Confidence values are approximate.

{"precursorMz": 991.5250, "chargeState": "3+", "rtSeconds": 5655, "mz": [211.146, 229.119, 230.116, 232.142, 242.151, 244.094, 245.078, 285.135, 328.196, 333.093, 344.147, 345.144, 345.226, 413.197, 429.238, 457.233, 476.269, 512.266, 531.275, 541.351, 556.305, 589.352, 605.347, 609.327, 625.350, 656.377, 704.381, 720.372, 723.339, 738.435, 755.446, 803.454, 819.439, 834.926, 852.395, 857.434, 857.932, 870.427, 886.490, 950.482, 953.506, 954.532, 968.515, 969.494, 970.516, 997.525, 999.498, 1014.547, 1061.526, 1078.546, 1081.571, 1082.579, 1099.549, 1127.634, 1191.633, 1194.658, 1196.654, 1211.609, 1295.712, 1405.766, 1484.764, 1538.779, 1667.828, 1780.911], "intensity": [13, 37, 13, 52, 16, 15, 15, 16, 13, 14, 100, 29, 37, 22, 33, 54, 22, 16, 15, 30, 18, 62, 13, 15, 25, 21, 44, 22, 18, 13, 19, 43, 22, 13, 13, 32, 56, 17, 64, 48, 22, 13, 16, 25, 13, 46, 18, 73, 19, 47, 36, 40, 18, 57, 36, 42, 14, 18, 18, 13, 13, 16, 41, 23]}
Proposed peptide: IDDIIVFHQLTQDEIIQM(ox)VDLMIGR at M+1 (98%)
Calculated mass: 2970.5195 Da
Bonds covered: 18 of 24
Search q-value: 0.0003
Protein's organism: Mycolicibacterium smegmatis
Residues whose order the peaks leave open: I1-D2, I5-H8, Q12-D13, G24-R25
Interpreted peaks: 229.119 -> b2, 230.116 -> int TQ, 232.142 -> y2, 242.151 -> int QL, 244.094 -> int QD, 245.078 -> int DE, 285.135 -> int FH, 328.196 -> y3-NH3, 344.147 -> b3, 345.144 -> int TQD, 345.226 -> y3, 413.197 -> int FHQ, 429.238 -> a4, 457.233 -> b4, 476.269 -> y4, 512.266 -> int VFHQ, 589.352 -> y5, 704.381 -> y6, 803.454 -> y7, 886.490 -> y8-CH4SO, 950.482 -> y8, 953.506 -> b8, 1014.547 -> y9-CH4SO, 1061.526 -> y9-NH3, 1078.546 -> y9, 1081.571 -> b9, 1082.579 -> b9 isotope, 1127.634 -> y10-CH4SO, 1191.633 -> y10, 1194.658 -> b10, 1295.712 -> b11, 1405.766 -> b12-H2O, 1538.779 -> b13, 1667.828 -> b14, 1780.911 -> b15

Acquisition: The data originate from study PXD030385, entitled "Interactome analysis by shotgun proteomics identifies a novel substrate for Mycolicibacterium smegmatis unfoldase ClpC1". The sample derives from Mycolicibacterium smegmatis MC2 155. Sample details: strain: MC2155; treatment: anti-FLAG co-immunoprecipitation. Protease: trypsin. The mass spectrometer used for acquisition was Q Exactive.